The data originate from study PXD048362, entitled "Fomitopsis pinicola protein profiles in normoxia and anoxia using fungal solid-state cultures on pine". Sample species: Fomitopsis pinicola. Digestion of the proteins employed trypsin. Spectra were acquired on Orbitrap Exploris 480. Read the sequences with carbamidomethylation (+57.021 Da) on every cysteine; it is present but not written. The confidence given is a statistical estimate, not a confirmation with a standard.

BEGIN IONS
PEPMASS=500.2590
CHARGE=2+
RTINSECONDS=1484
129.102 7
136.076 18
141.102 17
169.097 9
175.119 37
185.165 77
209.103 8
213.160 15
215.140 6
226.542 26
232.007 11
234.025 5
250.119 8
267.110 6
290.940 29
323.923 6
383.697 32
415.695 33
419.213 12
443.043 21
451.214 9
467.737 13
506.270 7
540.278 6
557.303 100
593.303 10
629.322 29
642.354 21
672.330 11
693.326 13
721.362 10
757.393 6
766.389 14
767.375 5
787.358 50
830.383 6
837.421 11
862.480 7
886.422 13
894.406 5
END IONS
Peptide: LVDDPAVDR (99%)
Modified residues: none
Elemental formula: C42H70N12O16
Calculated monoisotopic mass: 998.5033 Da
Precursor error: +0.2 ppm
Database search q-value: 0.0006
Residues the ladder does not order: P5-D8
Labelled peaks: 175.119 [y1]; 557.303 [y5]; 672.330 [y6]; 787.358 [y7]; 886.422 [y8]; 213.160 [b2]; 540.278 [y5-NH3]; 185.165 [a2]; 141.102 [internal-PA-CO]; 169.097 [internal-PA]